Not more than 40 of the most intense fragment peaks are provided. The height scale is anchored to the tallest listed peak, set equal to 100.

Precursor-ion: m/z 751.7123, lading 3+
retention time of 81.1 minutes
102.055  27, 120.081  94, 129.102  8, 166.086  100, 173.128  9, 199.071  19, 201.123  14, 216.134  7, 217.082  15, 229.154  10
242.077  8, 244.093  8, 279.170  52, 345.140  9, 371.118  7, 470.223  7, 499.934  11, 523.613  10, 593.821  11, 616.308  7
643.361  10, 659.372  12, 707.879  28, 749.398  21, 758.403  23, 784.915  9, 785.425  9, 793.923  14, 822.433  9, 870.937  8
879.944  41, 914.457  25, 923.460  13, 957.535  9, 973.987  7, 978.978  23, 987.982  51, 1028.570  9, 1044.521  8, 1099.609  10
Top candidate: VTSKKN[Deamidated]GQLAASVETAGDSELF
Est. probability: 0.95
Elemental formula: C96H157N25O37; Calculated mass: 2252.1172 Da; Precursor error: -1.0 ppm; Intensity explained: 89%; Backbone bonds with an ion: 15 of 21; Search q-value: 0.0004; Protein match: Fascin (FSCN1, Q16658); Location: 355-376
Peak labels: immonium E = 102.055, immonium F = 120.081, y1 = 166.086, a2 = 173.128, internal-SE-H2O = 199.071, b2 = 201.123, internal-SK = 216.134, internal-SE = 217.082, internal-AGD = 244.093, y2 = 279.170, internal-TAGD = 345.140, b12++ = 593.821, b13++ = 643.361, b6 = 659.372, b14++ = 707.879, b15-H2O++ = 749.398, b15++ = 758.403, b16-H2O++ = 784.915, b16++ = 793.923, b17++ = 822.433, b18-H2O++ = 870.937, b18++ = 879.944, b19-H2O++ = 914.457, b19++ = 923.460, b9 = 957.535, b20-H2O++ = 978.978, b20++ = 987.982, b10 = 1028.570, b21++ = 1044.521, b11 = 1099.609

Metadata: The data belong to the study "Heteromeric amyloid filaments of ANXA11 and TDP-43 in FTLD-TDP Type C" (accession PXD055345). The material is from Homo sapiens. Conditions of this sample: material: prefrontal cortex, sarkosyl-insoluble filament extract; clinical group: FTLD-TDP type C; extract: sarkosyl-insoluble, chymotrypsin digest; fraction: 2. enzyme=chymotrypsin. These are HCD spectra acquired on Q Exactive Plus.